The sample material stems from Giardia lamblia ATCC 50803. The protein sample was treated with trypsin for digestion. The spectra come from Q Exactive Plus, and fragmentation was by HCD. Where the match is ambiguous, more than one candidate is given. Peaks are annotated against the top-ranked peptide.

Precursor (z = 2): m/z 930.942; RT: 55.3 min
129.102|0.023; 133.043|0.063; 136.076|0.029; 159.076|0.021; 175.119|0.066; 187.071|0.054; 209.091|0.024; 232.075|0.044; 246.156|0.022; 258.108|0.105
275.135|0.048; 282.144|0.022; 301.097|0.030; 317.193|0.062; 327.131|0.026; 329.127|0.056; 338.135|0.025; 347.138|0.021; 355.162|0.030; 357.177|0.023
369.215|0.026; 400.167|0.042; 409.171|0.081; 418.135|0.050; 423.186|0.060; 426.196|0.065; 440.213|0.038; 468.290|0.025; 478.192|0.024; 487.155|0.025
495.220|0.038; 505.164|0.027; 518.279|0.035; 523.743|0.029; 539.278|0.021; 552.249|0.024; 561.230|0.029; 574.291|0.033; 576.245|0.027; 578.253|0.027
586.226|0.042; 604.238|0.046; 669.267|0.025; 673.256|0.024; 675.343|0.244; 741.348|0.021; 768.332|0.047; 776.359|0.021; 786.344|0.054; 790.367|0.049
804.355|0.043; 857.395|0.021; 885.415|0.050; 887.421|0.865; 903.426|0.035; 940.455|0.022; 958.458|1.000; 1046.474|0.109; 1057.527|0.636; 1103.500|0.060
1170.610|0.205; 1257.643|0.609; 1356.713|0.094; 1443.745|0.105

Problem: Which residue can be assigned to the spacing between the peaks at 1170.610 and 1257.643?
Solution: gap=87.033; residue=serine (S); residue mass=87.032

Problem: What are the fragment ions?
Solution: imm(C(cam)) 133.043, a2+ 159.076, y1+ 175.119, b2+ 187.071, internal-AC[Carbamidomethyl] 232.075, y2+ 246.156, b3+ 258.108, y3+ 317.193, internal-C[Carbamidomethyl]SV-H2O 329.127, internal-C[Carbamidomethyl]SV 347.138, b4+ 418.135, b5-H2O+ 487.155, y6+ 574.291, a6+ 576.245, b6-H2O+ 586.226, b6+ 604.238, b7-H2O+ 673.256, y7+ 675.343, a8+ 776.359, b8-H2O+ 786.344, y8+ 790.367, b8+ 804.355, b9-H2O+ 885.415, y9+ 887.421, b9+ 903.426, y10-H2O+ 940.455, y10+ 958.458, y11+ 1057.527, y12+ 1170.610, y13+ 1257.643, y14+ 1356.713, y15+ 1443.745

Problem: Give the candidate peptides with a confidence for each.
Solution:
- GEAC[Carbamidomethyl]SVSLVAPDTGAEAAR: very high

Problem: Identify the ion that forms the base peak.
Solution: That's y10+ at m/z 958.458, in other words the last 10 residues (APDTGAEAAR), charge 1+.